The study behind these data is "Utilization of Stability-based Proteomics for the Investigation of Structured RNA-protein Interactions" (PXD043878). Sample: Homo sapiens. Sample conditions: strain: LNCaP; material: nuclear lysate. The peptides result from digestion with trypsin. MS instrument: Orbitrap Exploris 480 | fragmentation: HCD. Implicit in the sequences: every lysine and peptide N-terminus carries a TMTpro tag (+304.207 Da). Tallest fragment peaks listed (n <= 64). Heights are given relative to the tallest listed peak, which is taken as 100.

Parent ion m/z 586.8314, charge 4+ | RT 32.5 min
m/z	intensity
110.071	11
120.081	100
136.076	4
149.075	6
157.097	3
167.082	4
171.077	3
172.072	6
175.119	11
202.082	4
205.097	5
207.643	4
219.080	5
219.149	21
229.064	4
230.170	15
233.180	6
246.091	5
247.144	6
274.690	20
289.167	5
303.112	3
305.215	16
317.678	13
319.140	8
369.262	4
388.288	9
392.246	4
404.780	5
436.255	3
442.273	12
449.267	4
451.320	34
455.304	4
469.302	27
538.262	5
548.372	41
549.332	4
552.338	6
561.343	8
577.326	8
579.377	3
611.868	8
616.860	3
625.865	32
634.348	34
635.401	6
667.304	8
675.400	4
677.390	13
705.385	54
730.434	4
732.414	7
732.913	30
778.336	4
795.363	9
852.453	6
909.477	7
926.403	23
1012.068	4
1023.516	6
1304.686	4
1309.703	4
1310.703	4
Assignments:
m/z 274.690: y2^2+
m/z 305.215: cleaved tag
m/z 369.262: b1^2+
m/z 404.780: b2^2+
m/z 451.320: y1
m/z 469.302: b3^2+
m/z 548.372: y2
m/z 552.338: b5-H2O^2+
m/z 561.343: b5^2+
m/z 616.860: b6-H2O^2+
m/z 625.865: b6^2+
m/z 635.401: y3
m/z 675.400: b7^2+
m/z 732.414: y4-NH3
m/z 732.913: b8^2+
ID: KAEPSEVDMNSPK [99%]
Theoretical neutral mass: 2343.2926 Da
Error: +1.7 ppm
Intensity explained: 33%
Bonds covered: 10 of 12
Taxon: Homo sapiens
Residues whose order the peaks leave open: P4-S5, M9-N10